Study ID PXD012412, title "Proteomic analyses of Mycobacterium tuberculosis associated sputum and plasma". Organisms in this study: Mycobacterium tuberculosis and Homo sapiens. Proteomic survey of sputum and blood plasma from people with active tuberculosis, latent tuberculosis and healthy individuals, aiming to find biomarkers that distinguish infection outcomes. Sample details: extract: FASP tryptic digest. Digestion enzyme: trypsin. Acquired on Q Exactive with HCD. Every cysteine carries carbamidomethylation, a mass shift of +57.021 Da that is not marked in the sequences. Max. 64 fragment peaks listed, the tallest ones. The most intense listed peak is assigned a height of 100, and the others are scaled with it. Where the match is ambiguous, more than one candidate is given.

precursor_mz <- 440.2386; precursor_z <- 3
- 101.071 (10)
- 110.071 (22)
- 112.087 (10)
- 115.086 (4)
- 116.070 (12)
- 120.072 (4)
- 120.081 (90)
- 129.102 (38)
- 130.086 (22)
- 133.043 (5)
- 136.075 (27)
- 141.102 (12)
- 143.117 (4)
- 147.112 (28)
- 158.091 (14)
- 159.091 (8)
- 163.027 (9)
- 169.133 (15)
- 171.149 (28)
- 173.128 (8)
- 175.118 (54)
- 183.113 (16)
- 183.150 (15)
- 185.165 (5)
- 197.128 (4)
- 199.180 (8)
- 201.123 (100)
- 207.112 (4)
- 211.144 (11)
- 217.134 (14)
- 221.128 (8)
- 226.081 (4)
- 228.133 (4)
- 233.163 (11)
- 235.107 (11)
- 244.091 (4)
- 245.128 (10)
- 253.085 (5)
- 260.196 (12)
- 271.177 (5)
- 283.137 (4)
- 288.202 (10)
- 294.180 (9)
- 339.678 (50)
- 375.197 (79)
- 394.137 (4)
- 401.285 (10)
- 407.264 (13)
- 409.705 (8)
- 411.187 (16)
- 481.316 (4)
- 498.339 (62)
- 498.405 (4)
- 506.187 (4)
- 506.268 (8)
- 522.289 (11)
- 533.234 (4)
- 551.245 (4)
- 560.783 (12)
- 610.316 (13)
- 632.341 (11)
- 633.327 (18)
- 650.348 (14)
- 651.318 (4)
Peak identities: immonium R-NH3 112.087; y1-NH3 158.091; a2 171.149; y1 175.118; internal EGG-H2O 226.081; internal GGI 228.133; internal EGG 244.091; y2-NH3 271.177; y2 288.202; y3 401.285; y4-NH3 481.316; y4 498.339; y10 2+ 560.783; y11 2+ 610.316; y5 651.318
Top candidate: VVLEGGIDPILR plus a calcium ion in place of two protons (+37.947 Da), site not determined
Confidence: fairly high, 90%